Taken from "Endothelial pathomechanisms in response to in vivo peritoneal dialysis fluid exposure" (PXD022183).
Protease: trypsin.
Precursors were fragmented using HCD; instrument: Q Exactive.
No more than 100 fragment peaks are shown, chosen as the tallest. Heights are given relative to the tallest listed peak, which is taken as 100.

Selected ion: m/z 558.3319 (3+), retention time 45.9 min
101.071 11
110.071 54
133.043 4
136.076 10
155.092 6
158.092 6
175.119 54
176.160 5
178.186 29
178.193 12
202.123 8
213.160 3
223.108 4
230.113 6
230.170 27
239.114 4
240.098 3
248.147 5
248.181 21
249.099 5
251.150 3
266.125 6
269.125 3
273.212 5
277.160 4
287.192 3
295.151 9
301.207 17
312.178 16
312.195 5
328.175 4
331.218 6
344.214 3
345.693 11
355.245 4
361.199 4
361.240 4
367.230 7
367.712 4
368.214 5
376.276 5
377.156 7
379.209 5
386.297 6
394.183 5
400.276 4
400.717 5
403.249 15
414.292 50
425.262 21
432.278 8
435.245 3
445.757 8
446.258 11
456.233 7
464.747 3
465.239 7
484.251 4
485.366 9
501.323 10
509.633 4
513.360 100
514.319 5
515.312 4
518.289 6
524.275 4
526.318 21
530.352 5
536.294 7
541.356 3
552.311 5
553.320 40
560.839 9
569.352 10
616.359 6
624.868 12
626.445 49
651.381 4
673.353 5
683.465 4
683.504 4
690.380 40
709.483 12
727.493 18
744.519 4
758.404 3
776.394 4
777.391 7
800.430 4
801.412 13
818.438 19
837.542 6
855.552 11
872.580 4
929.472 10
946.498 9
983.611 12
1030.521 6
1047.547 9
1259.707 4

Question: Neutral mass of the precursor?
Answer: Multiplying (m/z − 1.00728) by 3 gives a neutral mass of 1671.974 Da.

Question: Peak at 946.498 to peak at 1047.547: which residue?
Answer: The observed gap, 101.049, agrees with the residue mass of threonine (T), 101.048.

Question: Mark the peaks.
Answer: y1 +R 175.12 | y2 +H 312.18 | y3 +I 425.26 | y4 +Q 553.32 | y5 +H 690.38 | y5++ 345.69 | y6 +Q 818.44 | y7 +Q 946.50 | y8 +T 1047.55 | y8++ 524.28 | y10 +VI 1259.71 | b1 +[+229.1629]-A 301.21 | b2 +I 414.29 | b3 +V 513.36 | b4 +I 626.45 | b5 +T 727.49 | b6 +Q 855.55 | b7 +Q 983.61 | b8++ +H 560.84 | b9++ +Q 624.87 | y1-NH3 158.09 | y2-NH3 295.15 | y4-NH3 536.29 | y5-NH3 673.35 | y6-NH3 801.41 | y7-NH3 929.47 | y7-NH3++ 465.24 | y8-NH3 1030.52 | b5-H2O 709.48 | b6-H2O 837.54 | b9-NH3++ 616.36 | a1 273.21 | a2 386.30 | a3 485.37 | int IV 213.16 | int TQ 230.11 | int IH 251.15 | int QH 266.13 | int HQI 379.21 | int QQH 394.18 | immonium Q 101.07 | immonium H 110.07 | whole tag 230.17

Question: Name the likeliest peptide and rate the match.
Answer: [+229.1629]-AIVITQQHQIHR
How sure: firm, 99%

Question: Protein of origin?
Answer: Nuclear receptor coactivator 5 (NCOA5, Q9HCD5), residues 253 to 264.

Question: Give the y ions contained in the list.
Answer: y1, y2, y3, y4, y5, y6, y7, y8 and y10.

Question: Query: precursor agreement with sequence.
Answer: With a calculated m/z of 558.3318, the error comes to +0.2 ppm.

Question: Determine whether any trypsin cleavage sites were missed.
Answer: No site was missed.